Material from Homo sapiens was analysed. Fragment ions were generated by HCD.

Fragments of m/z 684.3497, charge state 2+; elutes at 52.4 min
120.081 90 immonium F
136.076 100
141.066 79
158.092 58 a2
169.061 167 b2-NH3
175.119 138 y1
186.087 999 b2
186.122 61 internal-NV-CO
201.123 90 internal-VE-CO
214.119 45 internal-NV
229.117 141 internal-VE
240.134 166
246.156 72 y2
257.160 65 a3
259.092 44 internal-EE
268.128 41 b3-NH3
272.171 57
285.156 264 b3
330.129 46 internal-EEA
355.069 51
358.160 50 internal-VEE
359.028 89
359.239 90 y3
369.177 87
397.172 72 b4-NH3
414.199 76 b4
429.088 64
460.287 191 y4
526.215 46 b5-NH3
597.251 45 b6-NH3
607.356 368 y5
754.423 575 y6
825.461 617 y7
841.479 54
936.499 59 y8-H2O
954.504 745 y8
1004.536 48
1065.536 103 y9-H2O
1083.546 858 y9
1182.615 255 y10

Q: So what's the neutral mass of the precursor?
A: 1366.685 Da, i.e. (m/z − 1.00728) × 2.

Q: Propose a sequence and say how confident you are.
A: ANVEEAFFTLAR (prob. 99%)

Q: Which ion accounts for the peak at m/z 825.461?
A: Ion: y7. m/z: 825.461. Corresponds to the last 7 residues (AFFTLAR), charge 1+.

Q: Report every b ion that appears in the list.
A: b2, b3 and b4.

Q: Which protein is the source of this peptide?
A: Ras-related protein Rab-8B (RAB8B, Q92930), residues 156 to 167.